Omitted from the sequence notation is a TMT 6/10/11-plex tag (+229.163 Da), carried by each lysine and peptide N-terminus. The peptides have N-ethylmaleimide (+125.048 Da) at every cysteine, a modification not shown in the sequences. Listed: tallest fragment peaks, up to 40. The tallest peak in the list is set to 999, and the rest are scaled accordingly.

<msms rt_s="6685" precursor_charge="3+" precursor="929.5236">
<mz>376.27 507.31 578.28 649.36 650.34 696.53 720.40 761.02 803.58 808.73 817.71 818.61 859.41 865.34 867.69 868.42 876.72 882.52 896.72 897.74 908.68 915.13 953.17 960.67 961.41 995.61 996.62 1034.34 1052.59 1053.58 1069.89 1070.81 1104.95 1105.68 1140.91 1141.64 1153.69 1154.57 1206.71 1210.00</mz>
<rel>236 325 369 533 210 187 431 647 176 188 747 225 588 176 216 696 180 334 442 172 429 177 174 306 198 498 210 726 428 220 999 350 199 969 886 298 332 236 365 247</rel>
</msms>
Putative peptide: VVGFHLLGPNAGEITQGFAAAMK - almost certain, 99%
Monoisotopic mass: 2785.5355 Da
Mass error: +4.8 ppm
Bonds covered: 11 of 22
Taxon: Mus musculus
Measured neutral mass: 2785.549 Da
Order not fixed by the main ion series: V1-L6, G8-G12, T15-G17
Peaks accounted for: y1 (376.27), y2 (507.31), y3 (578.28), y4 (649.36), y4 isotope (650.34), b12 2+ (696.53), y5 (720.40), b13 2+ (761.02), b14-H2O 2+ (808.73), b14 2+ (817.71), y15 2+ or b15 2+ (868.42), b6 (882.52), y16 2+ (896.72), y17 2+ (953.17), b17 2+ (960.67), b7 (995.61), b7 isotope (996.62), b18 2+ (1034.34), y8 or b8 (1052.59), b19 2+ (1069.89), b20 2+ (1104.95), b21 2+ (1140.91), y9 (1153.69), y9 isotope (1154.57)

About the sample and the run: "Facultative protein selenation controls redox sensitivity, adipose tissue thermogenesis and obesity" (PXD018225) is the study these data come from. Material from Mus musculus was analysed. Proteins were proteolysed with trypsin. Instrument and fragmentation method: LTQ Orbitrap Velos, CID. Low-resolution MS/MS; allow 0.5 m/z on fragment masses.